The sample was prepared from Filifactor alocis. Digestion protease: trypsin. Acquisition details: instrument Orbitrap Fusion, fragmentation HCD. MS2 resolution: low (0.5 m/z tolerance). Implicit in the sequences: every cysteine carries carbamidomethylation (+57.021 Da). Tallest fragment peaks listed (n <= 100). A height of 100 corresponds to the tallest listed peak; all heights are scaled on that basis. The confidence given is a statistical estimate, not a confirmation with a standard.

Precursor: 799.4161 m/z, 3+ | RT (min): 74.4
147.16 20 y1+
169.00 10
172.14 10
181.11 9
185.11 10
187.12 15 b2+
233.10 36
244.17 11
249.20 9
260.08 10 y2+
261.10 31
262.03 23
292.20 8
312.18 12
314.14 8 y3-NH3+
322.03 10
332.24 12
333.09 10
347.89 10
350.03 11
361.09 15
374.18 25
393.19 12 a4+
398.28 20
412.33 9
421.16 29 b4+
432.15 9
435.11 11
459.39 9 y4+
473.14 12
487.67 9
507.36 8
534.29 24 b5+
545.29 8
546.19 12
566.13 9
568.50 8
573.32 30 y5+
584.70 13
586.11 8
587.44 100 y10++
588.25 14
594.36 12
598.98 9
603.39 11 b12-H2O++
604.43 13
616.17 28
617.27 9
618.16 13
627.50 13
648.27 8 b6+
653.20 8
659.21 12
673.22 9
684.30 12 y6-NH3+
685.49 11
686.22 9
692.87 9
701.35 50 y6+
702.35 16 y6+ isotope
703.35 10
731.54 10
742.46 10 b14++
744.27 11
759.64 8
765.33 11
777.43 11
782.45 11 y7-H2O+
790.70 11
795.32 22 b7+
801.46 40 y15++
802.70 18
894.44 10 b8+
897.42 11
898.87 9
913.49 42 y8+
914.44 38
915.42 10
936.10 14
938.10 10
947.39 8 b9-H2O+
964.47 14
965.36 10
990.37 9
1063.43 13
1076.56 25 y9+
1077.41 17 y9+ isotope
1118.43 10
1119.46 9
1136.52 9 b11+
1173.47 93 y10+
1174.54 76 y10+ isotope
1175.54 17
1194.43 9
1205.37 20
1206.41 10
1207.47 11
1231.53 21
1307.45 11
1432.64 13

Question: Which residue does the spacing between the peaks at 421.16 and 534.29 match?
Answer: Subtraction gives 113.13, which matches the residue mass of leucine or isoleucine (L/I) (113.08).

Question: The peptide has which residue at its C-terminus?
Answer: Lysine, written K.

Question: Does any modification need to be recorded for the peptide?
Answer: Yep: oxidation on M7.

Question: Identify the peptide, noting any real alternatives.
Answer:
  VSYAINM[Oxidation]VANGSPYIVQNQALK, very high, 99%